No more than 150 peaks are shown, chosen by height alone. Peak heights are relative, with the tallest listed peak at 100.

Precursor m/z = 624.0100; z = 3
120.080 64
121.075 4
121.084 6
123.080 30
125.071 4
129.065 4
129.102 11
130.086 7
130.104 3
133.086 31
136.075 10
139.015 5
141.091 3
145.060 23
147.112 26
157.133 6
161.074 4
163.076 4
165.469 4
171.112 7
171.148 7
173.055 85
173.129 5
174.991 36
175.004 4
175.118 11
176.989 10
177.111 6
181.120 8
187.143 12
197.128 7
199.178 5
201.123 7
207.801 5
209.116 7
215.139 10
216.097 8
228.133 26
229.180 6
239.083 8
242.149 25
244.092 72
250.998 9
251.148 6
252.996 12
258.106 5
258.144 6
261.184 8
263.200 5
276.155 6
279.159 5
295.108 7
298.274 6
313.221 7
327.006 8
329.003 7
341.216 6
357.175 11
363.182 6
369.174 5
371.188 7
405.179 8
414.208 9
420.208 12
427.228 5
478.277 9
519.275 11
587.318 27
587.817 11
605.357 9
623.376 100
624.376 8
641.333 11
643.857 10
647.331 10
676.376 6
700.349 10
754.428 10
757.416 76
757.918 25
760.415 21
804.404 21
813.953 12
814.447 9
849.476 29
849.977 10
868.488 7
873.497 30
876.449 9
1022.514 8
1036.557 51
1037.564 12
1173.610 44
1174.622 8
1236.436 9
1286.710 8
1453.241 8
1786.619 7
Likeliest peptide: [Carbamyl]-EAIGAVIHYLLQVGSEK
Estimated probability: 90%
PTMs: carbamylation on the N-terminus | Precursor error: +4.6 ppm | Matched intensity: 55% | Source protein: Neurochondrin (NCDN, Q9UBB6) | Protein positions: 370-386 | Taxon: Homo sapiens | Observed mass: 1869.008 Da
What each peak is: int GA at 129.065, y1-H2O at 129.102, y1-NH3 at 130.086, y1-H2O M+1 at 130.104, immonium Y at 136.075, a1 at 145.060, y1 at 147.112, int IG at 171.112, b1 at 173.055, a2 at 216.097, int QV at 228.133, int LQ at 242.149, b2 at 244.092, int IH at 251.148, y2-H2O at 258.144, y2 at 276.155, int LQV at 341.216, b3 at 357.175, y3 at 363.182, y4 at 420.208, y5 at 519.275, y10^2 at 587.318, y10^2 M+1 at 587.817, y11^2 at 643.857, y6 at 647.331, b12^2 at 676.376, b14^2 at 754.428, y14^2 at 757.416, y14^2 M+1 at 757.918, y7 at 760.415, y15^2 at 813.953, y15^2 M+1 at 814.447, y16^2 at 849.476, y16^2 M+1 at 849.977, y8 at 873.497, y9 at 1036.557, y9 M+1 at 1037.564, y10 at 1173.610, y10 M+1 at 1174.622, y11 at 1286.710

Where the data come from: The sample was sourced from Homo sapiens. Experimental condition: run type: fraction series; strain: HEK293; material: cells; dose: 1 mg peptide; fraction: 02. The peptides come from proteins digested with trypsin. Frag. method: HCD.